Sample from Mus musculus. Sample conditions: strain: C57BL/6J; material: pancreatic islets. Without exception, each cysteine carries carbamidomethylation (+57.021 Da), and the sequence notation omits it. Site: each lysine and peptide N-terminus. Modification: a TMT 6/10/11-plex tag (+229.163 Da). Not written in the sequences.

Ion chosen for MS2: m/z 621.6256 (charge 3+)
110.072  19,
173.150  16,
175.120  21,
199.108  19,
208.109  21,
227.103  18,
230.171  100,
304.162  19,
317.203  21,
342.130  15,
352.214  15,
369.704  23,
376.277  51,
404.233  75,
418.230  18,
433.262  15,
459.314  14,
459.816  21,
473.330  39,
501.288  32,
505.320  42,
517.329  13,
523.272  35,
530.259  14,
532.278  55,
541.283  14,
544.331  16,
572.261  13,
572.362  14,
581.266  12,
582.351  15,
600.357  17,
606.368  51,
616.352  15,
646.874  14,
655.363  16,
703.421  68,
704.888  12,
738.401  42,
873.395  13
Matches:
1. SPSVS[+79.9663]S[+79.9663]PEPTEK | 95%
Calculated monoisotopic mass: 1861.8517 Da
Matched intensity: 40%
Protein's organism: Mus musculus
Neutral mass: 1861.855 Da
Ions assigned: {"230.171": "whole tag", "317.203": "b(1)", "352.214": "y(4)(2+)", "376.277": "y(1)", "501.288": "b(3)", "505.320": "y(2)", "572.362": "a(4)", "582.351": "b(4)-H2O", "600.357": "b(4)", "606.368": "y(3)", "703.421": "y(4)"}